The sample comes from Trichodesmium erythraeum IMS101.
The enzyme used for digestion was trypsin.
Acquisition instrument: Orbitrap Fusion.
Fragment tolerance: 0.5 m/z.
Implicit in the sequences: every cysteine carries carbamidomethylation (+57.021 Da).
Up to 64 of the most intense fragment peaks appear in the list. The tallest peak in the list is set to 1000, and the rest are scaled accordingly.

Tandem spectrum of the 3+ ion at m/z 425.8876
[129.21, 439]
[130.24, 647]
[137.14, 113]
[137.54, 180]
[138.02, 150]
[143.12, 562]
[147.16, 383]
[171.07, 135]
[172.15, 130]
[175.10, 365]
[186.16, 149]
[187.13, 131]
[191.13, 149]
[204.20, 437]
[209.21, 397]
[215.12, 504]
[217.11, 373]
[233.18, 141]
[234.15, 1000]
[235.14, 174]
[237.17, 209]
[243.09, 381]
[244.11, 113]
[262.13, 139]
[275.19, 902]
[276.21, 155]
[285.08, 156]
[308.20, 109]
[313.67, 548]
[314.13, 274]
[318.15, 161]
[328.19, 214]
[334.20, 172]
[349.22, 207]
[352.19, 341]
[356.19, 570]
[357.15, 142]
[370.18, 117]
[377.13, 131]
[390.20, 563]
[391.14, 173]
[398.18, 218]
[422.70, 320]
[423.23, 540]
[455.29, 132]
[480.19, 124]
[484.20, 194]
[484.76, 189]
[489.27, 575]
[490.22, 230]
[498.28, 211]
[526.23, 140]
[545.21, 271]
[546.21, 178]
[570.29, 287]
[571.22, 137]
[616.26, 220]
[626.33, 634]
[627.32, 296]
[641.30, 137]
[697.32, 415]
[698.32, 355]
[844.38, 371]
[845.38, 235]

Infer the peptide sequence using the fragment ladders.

Since the precursor at m/z 425.8876 has charge 3+, its neutral mass is 1274.641 Da.

Series: y; read from: C-terminus; start: water plus a proton (19.018):
y1 147.16: +128.14 = K/Q
y2 204.20: +57.04 = G
y3 275.19: +70.99 = A
y4 390.20: +115.01 = D
y5 489.27: +99.07 = V
y6 626.33: +137.06 = H
y7 697.32: +70.99 = A
y8 844.38: +147.06 = F
Spacing between the final y ion and MH+: 431.27 = a gap that this step does not resolve

Reading, N- to C-terminus: <gap 431.27>FAHVDAG(K/Q) (unresolved stretches are given as masses).

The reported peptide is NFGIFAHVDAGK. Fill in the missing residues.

- NFGI: calculated 431.217, observed 431.27
Peptide mass: 1274.641 Da (calculated).

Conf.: confident, 99%
Annotated peaks: 147.16 y1; 186.16 y2-H2O; 204.20 y2; 234.15 a2; 262.13 b2; 275.19 y3; 313.67 y6 2+; 349.22 y7 2+; 390.20 y4; 391.14 y4 isotope; 422.70 y8 2+; 489.27 y5; 490.22 y5 isotope; 626.33 y6; 627.32 y6 isotope; 697.32 y7; 844.38 y8; 845.38 y8 isotope